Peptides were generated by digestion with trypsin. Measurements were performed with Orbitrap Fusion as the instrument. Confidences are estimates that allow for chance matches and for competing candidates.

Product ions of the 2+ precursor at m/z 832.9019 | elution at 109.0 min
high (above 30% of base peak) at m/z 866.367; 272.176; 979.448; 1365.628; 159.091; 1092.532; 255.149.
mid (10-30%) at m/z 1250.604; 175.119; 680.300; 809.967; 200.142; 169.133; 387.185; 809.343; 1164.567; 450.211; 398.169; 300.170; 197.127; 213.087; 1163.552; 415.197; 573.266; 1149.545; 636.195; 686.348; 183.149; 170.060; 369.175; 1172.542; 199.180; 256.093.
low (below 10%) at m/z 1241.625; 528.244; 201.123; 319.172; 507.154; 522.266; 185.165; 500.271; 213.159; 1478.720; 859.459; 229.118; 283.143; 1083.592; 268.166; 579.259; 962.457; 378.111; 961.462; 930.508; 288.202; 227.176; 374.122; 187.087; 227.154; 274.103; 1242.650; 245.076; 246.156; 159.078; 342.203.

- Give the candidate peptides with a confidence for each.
  WLDSALLGETEMSGR 0.99

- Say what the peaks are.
  175.119 (y1), 319.172 (y3), 450.211 (y4), 579.259 (y5), 680.300 (y6), 809.343 (y7), 866.367 (y8), 979.448 (y9), 1092.532 (y10), 1250.604 (y12), 1365.628 (y13), 1478.720 (y14), 300.170 (b2), 415.197 (b3), 573.266 (b5), 686.348 (b6), 272.176 (a2), 159.078 (int SA), 199.180 (int LL-CO), 201.123 (int LD-CO), 227.176 (int LL), 229.118 (int LD), 256.093 (int DSA-H2O), 274.103 (int DSA), 387.185 (int LDSA), 159.091 (immonium W)

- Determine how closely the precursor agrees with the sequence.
  Theoretical m/z 832.9011; mass error +1.0 ppm.

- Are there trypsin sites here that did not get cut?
  None.